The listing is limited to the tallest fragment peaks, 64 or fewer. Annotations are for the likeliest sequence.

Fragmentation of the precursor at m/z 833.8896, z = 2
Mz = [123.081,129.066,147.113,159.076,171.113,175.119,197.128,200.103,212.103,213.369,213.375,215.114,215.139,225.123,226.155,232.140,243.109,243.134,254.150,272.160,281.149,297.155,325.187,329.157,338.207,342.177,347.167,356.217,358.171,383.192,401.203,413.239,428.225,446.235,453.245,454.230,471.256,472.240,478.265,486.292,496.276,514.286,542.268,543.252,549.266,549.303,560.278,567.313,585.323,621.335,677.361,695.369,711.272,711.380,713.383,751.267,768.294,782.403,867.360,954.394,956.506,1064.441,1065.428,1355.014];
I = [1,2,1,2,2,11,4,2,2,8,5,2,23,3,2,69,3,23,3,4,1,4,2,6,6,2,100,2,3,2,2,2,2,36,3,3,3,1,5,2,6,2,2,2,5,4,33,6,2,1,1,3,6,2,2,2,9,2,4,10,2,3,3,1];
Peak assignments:
159.08 → int(GT)
171.11 → int(LG)
175.12 → y1
200.10 → int(AQ)
215.11 → y2-NH3
215.14 → a2
225.12 → b2-H2O
232.14 → y2
243.13 → b2
254.15 → int(LGT-H2O)
272.16 → int(LGT)
329.16 → y3-H2O
338.21 → b3-H2O
347.17 → y3
356.22 → b3
358.17 → int(GTAQ)
413.24 → b4
428.23 → y4-H2O
446.24 → y4
486.29 → a5
496.28 → b5-H2O
514.29 → b5
542.27 → y5-H2O
543.25 → y5-NH3
560.28 → y5
567.31 → b6-H2O
585.32 → b6
695.37 → b7-H2O
711.27 → y6
713.38 → b7
751.27 → y7-NH3
768.29 → y7
782.40 → b8-H2O
867.36 → y8
954.39 → y9
956.51 → b10
1064.44 → y10-H2O
1065.43 → y10-NH3
Likeliest peptide: EILGTAQSVGC(+47.98)NVDGR
Confidence in the match: strong, 90%
Alternative assignments: none
Error: +1.1 ppm
Matched intensity: 85%
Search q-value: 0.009
Species: Homo sapiens
Order not fixed by the main ion series: E1-I2

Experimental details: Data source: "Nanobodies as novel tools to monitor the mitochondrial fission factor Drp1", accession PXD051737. The material is from Homo sapiens. Sample conditions: strain: U2OS; material: cell lysate pull-down (bound fraction); extract: nanotrap immunoprecipitation. Proteins were proteolysed with trypsin. Instrument = Q Exactive HF. Charge deconvolution was applied to those fragments whose charge was readable.